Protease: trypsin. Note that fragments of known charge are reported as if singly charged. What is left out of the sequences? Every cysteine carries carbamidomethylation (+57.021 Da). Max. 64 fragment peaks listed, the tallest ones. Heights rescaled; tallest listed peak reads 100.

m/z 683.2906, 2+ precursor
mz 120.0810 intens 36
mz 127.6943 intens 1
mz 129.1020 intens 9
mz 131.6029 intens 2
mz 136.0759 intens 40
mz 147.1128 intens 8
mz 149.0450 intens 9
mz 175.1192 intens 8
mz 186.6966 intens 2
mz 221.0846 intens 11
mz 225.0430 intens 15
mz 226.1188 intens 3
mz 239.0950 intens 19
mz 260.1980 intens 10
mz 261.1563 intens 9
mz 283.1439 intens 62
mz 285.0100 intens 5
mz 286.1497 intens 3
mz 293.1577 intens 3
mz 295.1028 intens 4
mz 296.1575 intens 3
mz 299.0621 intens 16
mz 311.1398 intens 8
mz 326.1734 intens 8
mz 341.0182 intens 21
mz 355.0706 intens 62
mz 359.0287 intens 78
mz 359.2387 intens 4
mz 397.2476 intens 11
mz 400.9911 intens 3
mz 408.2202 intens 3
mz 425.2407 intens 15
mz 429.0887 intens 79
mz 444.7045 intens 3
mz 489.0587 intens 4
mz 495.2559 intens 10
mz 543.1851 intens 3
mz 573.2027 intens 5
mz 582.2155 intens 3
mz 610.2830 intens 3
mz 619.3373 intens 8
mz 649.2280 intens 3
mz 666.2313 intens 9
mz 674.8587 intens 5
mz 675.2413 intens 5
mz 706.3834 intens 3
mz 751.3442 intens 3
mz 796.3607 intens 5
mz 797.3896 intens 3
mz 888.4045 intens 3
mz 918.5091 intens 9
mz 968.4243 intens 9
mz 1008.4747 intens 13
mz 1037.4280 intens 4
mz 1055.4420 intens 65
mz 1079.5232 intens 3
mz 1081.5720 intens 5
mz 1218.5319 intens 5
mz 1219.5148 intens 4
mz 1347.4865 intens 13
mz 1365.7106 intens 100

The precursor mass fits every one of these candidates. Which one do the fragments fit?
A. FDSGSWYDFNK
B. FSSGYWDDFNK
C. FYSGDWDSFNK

Choose C, FYSGDWDSFNK.

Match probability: 99%
Explained peaks:
y1 +K 147.1128
y2 +N 261.1563
y3 +F 408.2202
y4 +S 495.2559
y5 +D 610.2830
y6 +W 796.3607
y9 +SGD 1055.4420
b2 +FY 311.1398
y1-H2O 129.1020
y9-H2O 1037.4280
a2 283.1439
F immonium 120.0810
Y immonium 136.0759